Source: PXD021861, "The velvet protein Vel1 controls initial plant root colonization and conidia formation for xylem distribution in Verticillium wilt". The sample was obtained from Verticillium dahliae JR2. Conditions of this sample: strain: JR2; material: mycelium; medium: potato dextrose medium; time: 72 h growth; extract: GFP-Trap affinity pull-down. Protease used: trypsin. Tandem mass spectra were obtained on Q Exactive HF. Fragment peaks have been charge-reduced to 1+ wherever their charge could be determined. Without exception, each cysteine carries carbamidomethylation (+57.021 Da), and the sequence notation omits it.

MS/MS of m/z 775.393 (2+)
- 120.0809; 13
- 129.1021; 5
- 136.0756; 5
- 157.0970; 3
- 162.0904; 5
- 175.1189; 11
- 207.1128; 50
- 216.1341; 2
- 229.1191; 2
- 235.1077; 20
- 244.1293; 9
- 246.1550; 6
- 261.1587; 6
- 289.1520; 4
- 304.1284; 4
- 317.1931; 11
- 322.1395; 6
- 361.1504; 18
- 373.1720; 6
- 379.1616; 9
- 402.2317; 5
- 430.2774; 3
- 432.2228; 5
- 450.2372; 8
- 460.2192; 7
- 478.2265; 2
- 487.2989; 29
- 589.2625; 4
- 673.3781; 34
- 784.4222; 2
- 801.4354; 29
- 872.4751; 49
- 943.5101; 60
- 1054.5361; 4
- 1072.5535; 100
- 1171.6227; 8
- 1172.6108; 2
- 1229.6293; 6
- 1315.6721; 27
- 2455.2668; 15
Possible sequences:
1. SFSGVEAAQWGLAAR - near certain
Calculated mass: 1548.7685 Da
Matched intensity: 90%
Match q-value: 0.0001
Peak assignments:
- 120.0809; 13 (Imm-F)
- 129.1021; 5 (internal GV-CO)
- 136.0756; 5 (none)
- 157.0970; 3 (internal GV)
- 162.0904; 5 (none)
- 175.1189; 11 (y1)
- 207.1128; 50 (a2)
- 216.1341; 2 (none)
- 229.1191; 2 (internal VE)
- 235.1077; 20 (b2)
- 244.1293; 9 (internal SGV)
- 246.1550; 6 (y2)
- 261.1587; 6 (none)
- 289.1520; 4 (none)
- 304.1284; 4 (b3-H2O)
- 317.1931; 11 (y3)
- 322.1395; 6 (b3)
- 361.1504; 18 (b4-H2O)
- 373.1720; 6 (internal SGVE)
- 379.1616; 9 (b4)
- 402.2317; 5 (none)
- 430.2774; 3 (y4)
- 432.2228; 5 (none)
- 450.2372; 8 (a5)
- 460.2192; 7 (b5-H2O)
- 478.2265; 2 (b5)
- 487.2989; 29 (y5)
- 589.2625; 4 (b6-H2O)
- 673.3781; 34 (y6)
- 784.4222; 2 (none)
- 801.4354; 29 (y7)
- 872.4751; 49 (y8)
- 943.5101; 60 (y9)
- 1054.5361; 4 (y10-H2O)
- 1072.5535; 100 (y10)
- 1171.6227; 8 (y11)
- 1172.6108; 2 (none)
- 1229.6293; 6 (none)
- 1315.6721; 27 (y13)
- 2455.2668; 15 (none)